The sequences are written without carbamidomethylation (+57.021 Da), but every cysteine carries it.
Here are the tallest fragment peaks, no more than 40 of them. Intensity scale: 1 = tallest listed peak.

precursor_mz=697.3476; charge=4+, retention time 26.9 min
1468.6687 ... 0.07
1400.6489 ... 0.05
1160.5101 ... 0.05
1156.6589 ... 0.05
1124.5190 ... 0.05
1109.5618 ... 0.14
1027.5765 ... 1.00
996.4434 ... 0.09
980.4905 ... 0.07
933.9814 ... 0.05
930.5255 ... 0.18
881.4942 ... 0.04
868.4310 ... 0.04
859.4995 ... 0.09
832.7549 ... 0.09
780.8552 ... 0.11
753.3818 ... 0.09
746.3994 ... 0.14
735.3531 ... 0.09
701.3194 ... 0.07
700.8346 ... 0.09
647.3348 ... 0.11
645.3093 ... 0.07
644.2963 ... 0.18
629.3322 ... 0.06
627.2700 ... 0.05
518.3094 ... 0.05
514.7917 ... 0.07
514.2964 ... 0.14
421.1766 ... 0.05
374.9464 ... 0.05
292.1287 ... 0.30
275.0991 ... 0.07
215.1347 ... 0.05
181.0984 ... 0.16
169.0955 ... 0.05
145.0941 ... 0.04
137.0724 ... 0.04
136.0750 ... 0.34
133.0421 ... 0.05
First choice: YQELCQVHSAALCAQPALVENEKK
Confidence in the match: 0.90
Close rivals: none close
Formula: C119H192N34O39S2
Calculated monoisotopic mass: 2785.3527 Da
Mass error: +3.1 ppm
Explained intensity: 66%
Bonds covered: 10 of 23
Measured neutral mass: 2785.361 Da
Residues whose order the peaks leave open: Y1-Q2, L4-A11, A14-Q15, E20-K24
Assignments: 133.04 immonium C(cam) | 136.08 immonium Y | 169.10 internal PA | 275.10 b2-NH3 | 292.13 b2 | 421.18 b3 | 514.30 y9^2 | 629.33 y5-H2O | 644.30 b11^2 | 647.33 y5 | 700.83 b12^2 | 746.40 y6 | 780.86 b13^2 | 859.50 y7 | 930.53 y8 | 1027.58 y9 | 1400.65 b12

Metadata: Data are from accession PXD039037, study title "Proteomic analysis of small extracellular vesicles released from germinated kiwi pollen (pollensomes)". The sample originates from Actinidia chinensis. Proteolysis: trypsin. Instrument = TripleTOF 6600.